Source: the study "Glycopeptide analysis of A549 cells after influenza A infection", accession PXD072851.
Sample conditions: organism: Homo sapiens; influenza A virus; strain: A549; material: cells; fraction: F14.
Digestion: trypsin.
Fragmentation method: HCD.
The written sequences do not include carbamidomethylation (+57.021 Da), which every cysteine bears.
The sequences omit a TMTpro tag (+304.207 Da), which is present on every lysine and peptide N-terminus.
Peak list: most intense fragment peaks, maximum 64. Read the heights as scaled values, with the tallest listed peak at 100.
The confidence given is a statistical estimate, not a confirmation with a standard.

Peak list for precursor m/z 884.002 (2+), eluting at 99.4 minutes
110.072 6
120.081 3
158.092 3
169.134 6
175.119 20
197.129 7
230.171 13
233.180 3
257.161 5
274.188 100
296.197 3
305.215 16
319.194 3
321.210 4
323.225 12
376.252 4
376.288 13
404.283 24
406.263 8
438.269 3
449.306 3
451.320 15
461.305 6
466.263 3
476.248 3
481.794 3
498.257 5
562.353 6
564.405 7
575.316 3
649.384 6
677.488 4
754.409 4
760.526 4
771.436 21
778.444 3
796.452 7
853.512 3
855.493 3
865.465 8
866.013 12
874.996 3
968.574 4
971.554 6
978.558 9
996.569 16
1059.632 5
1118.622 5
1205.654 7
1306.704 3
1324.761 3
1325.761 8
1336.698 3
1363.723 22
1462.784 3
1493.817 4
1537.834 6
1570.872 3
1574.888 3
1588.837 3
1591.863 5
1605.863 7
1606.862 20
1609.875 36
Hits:
1. VGTSFSIPVVSDVR	0.99
Mods: only the fixed ones
Monoisotopic mass: 1765.9899 Da
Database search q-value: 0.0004
Protein match: Ribosomal RNA small subunit methyltransferase NEP1 (EMG1, Q92979)
Precursor neutral mass: 1765.989 Da
Residues the ladder does not order: S6-I7, P8-V9, S11-D12
What each peak is: imm. F at 120.081 | y1-NH3 at 158.092 | int PV-CO at 169.134 | y1 at 175.119 | int PV at 197.129 | y2-NH3 at 257.161 | y2 at 274.188 | int PVV at 296.197 | intact tag at 305.215 | a1 at 376.288 | b1 at 404.283 | b2 at 461.305 | y4 at 476.248 | int PVVSD at 498.257 | b3 at 562.353 | y5 at 575.316 | b4 at 649.384 | y7-NH3 at 754.409 | y7 at 771.436 | b5-H2O at 778.444 | b5 at 796.452 | parent-H2O²⁺ at 874.996 | a7 at 968.574 | y9 at 971.554 | b7-H2O at 978.558 | b7 at 996.569 | y10 at 1118.622 | y11 at 1205.654 | y12 at 1306.704 | y13 at 1363.723 | b12 at 1493.817 | b13-H2O at 1574.888